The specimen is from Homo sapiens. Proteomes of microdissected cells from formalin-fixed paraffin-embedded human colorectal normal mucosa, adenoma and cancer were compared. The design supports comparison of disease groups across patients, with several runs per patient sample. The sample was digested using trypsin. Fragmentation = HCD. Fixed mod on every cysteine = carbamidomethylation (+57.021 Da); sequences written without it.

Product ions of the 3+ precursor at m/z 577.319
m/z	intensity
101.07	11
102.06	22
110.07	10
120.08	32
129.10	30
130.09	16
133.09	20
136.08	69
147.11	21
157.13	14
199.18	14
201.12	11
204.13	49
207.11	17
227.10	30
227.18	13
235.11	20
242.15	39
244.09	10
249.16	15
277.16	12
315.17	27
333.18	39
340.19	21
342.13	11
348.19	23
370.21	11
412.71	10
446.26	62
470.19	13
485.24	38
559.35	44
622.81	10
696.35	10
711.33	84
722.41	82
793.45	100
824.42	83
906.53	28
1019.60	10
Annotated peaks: 101.07 [imm(Q)], 102.06 [imm(E)], 129.10 [y1-H2O+], 130.09 [y1-NH3+], 136.08 [imm(Y)], 147.11 [y1+], 199.18 [int LL-CO], 204.13 [y2+], 207.11 [int AY-CO], 227.10 [int PE], 227.18 [int LL], 235.11 [int AY], 242.15 [b2+], 244.09 [int QD], 249.16 [int YI-CO], 277.16 [int YI], 315.17 [y3-H2O+], 333.18 [y3+], 340.19 [int PEL], 342.13 [int DPE], 348.19 [int LAY], 370.21 [b3+], 446.26 [y4+], 470.19 [int QDPE], 485.24 [b4+], 559.35 [y5+], 711.33 [b6+], 722.41 [y6+], 793.45 [y7+], 824.42 [b7+], 906.53 [y8+]
Leading candidate: IQQDPELLAYILEGK
Match probability: 99%
Modified residues: none; Share of listed intensity explained: 89%; Backbone bonds with an ion: 12 of 14; From protein: FHF complex subunit HOOK-interacting protein 2B (FHIP2B, Q86V87)